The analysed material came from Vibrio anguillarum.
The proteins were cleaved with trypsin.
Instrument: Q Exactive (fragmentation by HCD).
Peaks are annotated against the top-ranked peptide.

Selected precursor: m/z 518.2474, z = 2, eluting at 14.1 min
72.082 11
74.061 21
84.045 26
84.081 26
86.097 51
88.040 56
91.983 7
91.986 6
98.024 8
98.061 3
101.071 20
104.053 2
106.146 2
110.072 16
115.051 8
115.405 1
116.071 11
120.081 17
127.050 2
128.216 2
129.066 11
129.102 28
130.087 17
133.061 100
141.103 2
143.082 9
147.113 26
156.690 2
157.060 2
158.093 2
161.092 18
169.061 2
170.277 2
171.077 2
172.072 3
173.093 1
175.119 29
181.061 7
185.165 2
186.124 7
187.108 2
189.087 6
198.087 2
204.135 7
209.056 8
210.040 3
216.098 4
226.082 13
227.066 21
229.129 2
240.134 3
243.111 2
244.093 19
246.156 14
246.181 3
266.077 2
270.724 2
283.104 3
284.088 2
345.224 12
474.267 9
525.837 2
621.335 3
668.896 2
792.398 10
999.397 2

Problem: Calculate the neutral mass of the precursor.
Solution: 1034.480 Da; that is (m/z − 1.00728) times 2.

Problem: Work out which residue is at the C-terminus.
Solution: Arginine, written R.

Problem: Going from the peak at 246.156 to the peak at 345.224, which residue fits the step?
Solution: Gap 99.068: valine (V), residue mass 99.068.

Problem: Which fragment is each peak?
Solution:
y1 +R: 175.12
y2 +A: 246.16
y3 +V: 345.22
y4 +E: 474.27
y5 +F: 621.34
y7 +GN: 792.40
b2 +DQ: 244.09
y1-NH3: 158.09
y2-NH3: 229.13
b2-H2O: 226.08
b2-NH3: 227.07
b3-H2O: 283.10
b3-NH3: 284.09
a1: 88.04
a2: 216.10
immonium V: 72.08
immonium E-H2O: 84.05
immonium Q: 101.07
immonium F: 120.08

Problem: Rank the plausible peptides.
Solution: DQGNFEVAR [98%]

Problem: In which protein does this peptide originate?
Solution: Oligopeptide ABC transporter substrate-binding protein OppA (EAY07_03510, A0AAW4ACH6), residues 442 to 450; the same sequence is also encoded elsewhere (other genes: 7).